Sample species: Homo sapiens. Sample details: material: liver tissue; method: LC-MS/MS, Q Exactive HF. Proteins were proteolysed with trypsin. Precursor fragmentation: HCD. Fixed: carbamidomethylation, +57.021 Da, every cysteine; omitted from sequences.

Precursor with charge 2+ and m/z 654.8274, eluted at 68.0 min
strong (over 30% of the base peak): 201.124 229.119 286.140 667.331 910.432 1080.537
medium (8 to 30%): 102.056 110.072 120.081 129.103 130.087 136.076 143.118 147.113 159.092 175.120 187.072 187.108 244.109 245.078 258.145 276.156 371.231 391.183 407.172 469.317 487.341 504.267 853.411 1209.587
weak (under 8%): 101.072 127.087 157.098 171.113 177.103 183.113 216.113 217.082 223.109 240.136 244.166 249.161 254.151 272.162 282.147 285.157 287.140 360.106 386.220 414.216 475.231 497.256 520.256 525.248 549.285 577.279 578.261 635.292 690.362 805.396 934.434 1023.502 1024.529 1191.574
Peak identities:
y1: 147.113
y2: 276.156
y3: 391.183
y4: 504.267
y5: 667.331
y6: 853.411
y7: 910.432
y9: 1080.537
y10: 1209.587
b2: 229.119
b3: 286.140
b7: 805.396
y1-H2O: 129.103
y1-NH3: 130.087
y10-H2O: 1191.574
a2: 201.124
a3: 258.145
int(GI-CO): 143.118
int(GI): 171.113
int(Q[Deamidated]G): 187.072
int(GW-CO): 216.113
int(DE-CO): 217.082
int(GW): 244.109
int(DE): 245.078
int(GWY): 407.172
int(GIGW): 414.216
int(IGWY): 520.256
int(WYLD): 578.261
Imm-E: 102.056
Imm-Y: 136.076
Imm-W: 159.092
Candidate peptides:
1. VQ[Deamidated]GIGWYLDEK - 0.99
Chemical formula: C61H89N13O19
Precursor mass error: +0.4 ppm
Matched intensity: 78%
Bonds covered: 10 of 10
Neutral mass: 1307.640 Da
Order not shown by the fragments: none